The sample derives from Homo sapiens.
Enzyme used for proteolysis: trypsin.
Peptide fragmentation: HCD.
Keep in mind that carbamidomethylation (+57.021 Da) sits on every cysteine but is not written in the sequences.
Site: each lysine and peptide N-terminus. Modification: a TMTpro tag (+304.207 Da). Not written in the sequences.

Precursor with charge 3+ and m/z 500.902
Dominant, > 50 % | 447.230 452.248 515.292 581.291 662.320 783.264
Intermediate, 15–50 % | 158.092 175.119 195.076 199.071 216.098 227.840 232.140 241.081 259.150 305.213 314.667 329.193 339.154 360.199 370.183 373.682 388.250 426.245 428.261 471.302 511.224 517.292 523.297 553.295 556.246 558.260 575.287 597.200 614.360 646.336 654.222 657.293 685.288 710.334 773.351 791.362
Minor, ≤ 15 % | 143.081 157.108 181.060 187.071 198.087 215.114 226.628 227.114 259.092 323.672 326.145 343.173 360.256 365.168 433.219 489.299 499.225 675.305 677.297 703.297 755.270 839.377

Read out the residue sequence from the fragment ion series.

The precursor has m/z 500.902 and charge 3+, which gives a neutral mass of 1499.684 Da.

The y ladder begins at 19.018 (water plus a proton) and is read from the C-terminus:
y1 175.119: +156.101 = R
y2 232.140: +57.021 = G
y3 360.199: +128.059 = Q
y4 447.230: +87.031 = S
y5 575.287: +128.057 = Q
y6 662.320: +87.033 = S
y7 791.362: +129.042 = E
From the last y ion to the whole peptide (MH+): 709.33 = a gap that this step does not resolve

b series, N-terminal end first, starting from the mass of a proton (1.007):
b1 452.248: +451.241 = M(+15.99) with the terminal +304.21
b2 581.291: +129.043 = E
b3 710.334: +129.043 = E
b4 839.377: +129.043 = E

This spectrum was matched to M(ox)EEESQSQGR, which has a computed mass of 1499.685 Da.

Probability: 0.99
Annotation:
y_1-H2O 157.108
y_1-NH3 158.092
y_1 175.119
y_2-NH3 215.114
y_2 232.140
cleaved tag 305.213
y_3-NH3 343.173
y_3 360.199
y_4 447.230
b_1 452.248
b_2-CH4SO 517.292
a_2 553.295
y_5-NH3 558.260
y_5 575.287
b_2 581.291
b_3-CH4SO 646.336
y_6 662.320
b_3 710.334
y_7-H2O 773.351
y_7 791.362
b_4 839.377